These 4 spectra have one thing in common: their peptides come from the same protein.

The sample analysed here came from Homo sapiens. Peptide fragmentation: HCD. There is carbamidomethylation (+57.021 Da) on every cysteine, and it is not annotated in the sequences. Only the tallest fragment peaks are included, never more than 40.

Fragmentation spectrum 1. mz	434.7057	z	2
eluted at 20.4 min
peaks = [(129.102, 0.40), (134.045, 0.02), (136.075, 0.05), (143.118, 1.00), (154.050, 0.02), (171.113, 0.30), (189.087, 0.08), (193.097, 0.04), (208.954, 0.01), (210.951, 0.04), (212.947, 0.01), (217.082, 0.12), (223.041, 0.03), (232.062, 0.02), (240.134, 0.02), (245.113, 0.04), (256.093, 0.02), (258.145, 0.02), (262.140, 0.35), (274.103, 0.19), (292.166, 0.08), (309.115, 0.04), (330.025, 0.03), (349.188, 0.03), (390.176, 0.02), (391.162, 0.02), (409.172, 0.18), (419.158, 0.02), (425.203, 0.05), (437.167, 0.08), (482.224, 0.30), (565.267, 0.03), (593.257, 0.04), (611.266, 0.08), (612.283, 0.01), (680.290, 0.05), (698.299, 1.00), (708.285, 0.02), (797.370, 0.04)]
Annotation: {"134.045": "y1", "136.075": "imm Y", "143.118": "a2", "171.113": "b2", "189.087": "int. SE-CO", "217.082": "int. SE", "240.134": "b3-H2O", "245.113": "y2-NH3", "256.093": "int. SEG-H2O", "258.145": "b3", "262.140": "y2", "274.103": "int. SEG", "292.166": "int. YK", "349.188": "int. GYK", "425.203": "y3", "437.167": "int. SEGY", "482.224": "y4", "593.257": "y5-H2O", "611.266": "y5", "680.290": "y6-H2O", "698.299": "y6", "797.370": "y7"}
Rank 1: AVSEGYKD, probability 0.99

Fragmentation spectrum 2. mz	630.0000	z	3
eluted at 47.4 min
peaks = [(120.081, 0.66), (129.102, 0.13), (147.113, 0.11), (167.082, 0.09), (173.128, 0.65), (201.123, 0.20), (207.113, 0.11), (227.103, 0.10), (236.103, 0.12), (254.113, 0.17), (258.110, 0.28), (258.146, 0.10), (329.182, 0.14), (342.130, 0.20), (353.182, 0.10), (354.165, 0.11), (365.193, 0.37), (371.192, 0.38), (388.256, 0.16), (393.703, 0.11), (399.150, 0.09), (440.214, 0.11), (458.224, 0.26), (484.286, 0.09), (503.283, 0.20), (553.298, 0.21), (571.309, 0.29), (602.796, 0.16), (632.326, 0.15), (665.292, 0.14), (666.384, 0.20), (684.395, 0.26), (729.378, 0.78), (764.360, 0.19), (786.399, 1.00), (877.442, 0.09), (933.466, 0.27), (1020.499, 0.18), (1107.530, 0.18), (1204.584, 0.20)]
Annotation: {"120.081": "imm F", "129.102": "y1-H2O", "147.113": "y1", "173.128": "a2", "201.123": "b2", "227.103": "int. PE", "258.110": "int. QE", "258.146": "y2-NH3", "329.182": "b3", "342.130": "int. PED", "353.182": "int. QEL-H2O", "365.193": "y6^2+", "371.192": "int. QEL", "388.256": "y3", "393.703": "y7^2+", "399.150": "int. GPED", "440.214": "b4-H2O", "458.224": "b4", "503.283": "y4", "553.298": "b5-H2O", "571.309": "b5", "602.796": "y11^2+", "632.326": "y5", "666.384": "b6-H2O", "684.395": "b6", "729.378": "y6", "786.399": "y7", "933.466": "y8", "1020.499": "y9", "1107.530": "y10", "1204.584": "y11"}
Rank 1: TVQELLPSSFGPEDLQK, probability 0.90

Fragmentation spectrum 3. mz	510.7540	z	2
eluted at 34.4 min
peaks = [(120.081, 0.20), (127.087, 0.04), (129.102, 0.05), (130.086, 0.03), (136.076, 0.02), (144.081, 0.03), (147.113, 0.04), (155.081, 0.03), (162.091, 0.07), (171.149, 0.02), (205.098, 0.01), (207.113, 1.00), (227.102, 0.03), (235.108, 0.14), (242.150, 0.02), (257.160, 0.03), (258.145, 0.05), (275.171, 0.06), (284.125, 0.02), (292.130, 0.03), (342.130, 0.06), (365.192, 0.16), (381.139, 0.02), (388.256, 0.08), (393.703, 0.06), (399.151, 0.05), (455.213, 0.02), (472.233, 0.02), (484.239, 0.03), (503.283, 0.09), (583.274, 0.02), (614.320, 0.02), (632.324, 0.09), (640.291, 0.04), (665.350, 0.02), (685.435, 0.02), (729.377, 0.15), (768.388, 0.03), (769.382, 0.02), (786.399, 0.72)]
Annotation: {"120.081": "imm F", "127.087": "int. GP-CO", "129.102": "y1-H2O", "130.086": "y1-NH3", "147.113": "y1", "155.081": "int. GP", "205.098": "int. FG", "207.113": "a2", "227.102": "int. PE", "235.108": "b2", "242.150": "int. LQ", "257.160": "y2-H2O", "258.145": "y2-NH3", "275.171": "y2", "284.125": "int. GPE", "292.130": "b3", "342.130": "int. PED", "365.192": "y6^2+", "388.256": "y3", "393.703": "y7^2+", "399.151": "int. GPED", "455.213": "int. PEDL", "503.283": "y4", "583.274": "int. PEDLQ", "614.320": "y5-H2O", "632.324": "y5", "729.377": "y6", "768.388": "y7-H2O", "786.399": "y7"}
Rank 1: SFGPEDLQK, probability 0.99

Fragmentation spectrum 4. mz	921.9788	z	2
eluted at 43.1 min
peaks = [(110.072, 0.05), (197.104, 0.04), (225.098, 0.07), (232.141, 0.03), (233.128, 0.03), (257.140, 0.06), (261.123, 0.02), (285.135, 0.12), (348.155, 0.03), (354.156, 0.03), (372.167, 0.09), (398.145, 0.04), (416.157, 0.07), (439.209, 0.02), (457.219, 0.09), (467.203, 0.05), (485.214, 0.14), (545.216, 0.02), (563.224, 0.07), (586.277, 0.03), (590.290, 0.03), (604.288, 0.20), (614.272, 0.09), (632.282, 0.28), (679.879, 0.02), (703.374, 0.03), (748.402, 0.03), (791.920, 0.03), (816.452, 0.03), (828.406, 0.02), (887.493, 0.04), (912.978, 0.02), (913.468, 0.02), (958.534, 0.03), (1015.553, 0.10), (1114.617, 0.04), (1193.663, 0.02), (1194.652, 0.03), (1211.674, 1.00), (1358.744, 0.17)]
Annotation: {"110.072": "imm H", "197.104": "int. SH-CO", "225.098": "int. SH", "232.141": "y2", "233.128": "a2", "257.140": "int. HF-CO", "261.123": "b2", "285.135": "int. HF", "348.155": "b3", "354.156": "int. SHF-H2O", "372.167": "int. SHF", "457.219": "a4", "467.203": "b4-H2O", "485.214": "b4", "590.290": "y5", "604.288": "a5", "614.272": "b5-H2O", "632.282": "b5", "679.879": "y13^2+", "703.374": "y6", "748.402": "y14^2+", "791.920": "y15^2+", "816.452": "y7", "828.406": "b7", "887.493": "y8", "912.978": "parent-H2O^2+", "913.468": "parent-NH3^2+", "958.534": "y9", "1015.553": "y10", "1114.617": "y11", "1193.663": "y12-H2O", "1194.652": "y12-NH3", "1211.674": "y12", "1358.744": "y13"}
Rank 1: PYSHFPVGAALLTQEGR, probability 0.99

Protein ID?
Cytidine deaminase (CDA, P32320).

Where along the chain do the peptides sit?
PYSHFPVGAALLTQEGR (32-48), AVSEGYKD (74-81), TVQELLPSSFGPEDLQK (128-144), SFGPEDLQK (136-144).

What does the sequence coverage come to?
The peptides cover 42 of the 146 residues, i.e. 29%.